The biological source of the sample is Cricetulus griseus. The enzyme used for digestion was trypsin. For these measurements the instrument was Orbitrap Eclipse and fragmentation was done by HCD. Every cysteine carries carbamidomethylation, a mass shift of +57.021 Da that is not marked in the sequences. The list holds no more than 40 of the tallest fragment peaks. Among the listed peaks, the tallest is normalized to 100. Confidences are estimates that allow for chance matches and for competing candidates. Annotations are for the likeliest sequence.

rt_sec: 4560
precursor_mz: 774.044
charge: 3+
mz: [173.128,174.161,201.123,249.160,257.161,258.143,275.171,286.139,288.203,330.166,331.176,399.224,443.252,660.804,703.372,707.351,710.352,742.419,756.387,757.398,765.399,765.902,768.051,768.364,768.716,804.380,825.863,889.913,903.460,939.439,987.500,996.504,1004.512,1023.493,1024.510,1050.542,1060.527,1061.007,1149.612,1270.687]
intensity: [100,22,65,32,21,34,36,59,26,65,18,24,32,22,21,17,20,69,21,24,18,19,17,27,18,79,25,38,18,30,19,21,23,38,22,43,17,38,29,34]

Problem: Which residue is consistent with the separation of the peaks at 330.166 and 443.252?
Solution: Here the gap is 113.086, a match for leucine or isoleucine (L/I) with its residue mass of 113.084.

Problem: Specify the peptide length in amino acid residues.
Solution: 20 residues long.

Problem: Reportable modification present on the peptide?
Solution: No modification to report.

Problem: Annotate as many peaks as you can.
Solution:
275.171 → y2
804.380 → y7
903.460 → y8
1004.512 → y9
768.364 → y13(2+)
825.863 → y14(2+)
889.913 → y15(2+)
939.439 → y16(2+)
1060.527 → y18(2+)
201.123 → b2
330.166 → b3
443.252 → b4
1023.493 → b18(2+)
257.161 → y2-H2O
258.143 → y2-NH3
173.128 → a2
768.051 → prec-H2O(3+)

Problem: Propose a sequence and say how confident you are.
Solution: SLEIVKDWESETVGNKDDQK
How sure: near certain

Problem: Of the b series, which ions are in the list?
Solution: b2, b3, b4 and b18.

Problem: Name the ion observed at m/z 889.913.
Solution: That peak, m/z 889.913, is y15(2+): the last 15 residues (KDWESETVGNKDDQK), charge 2+.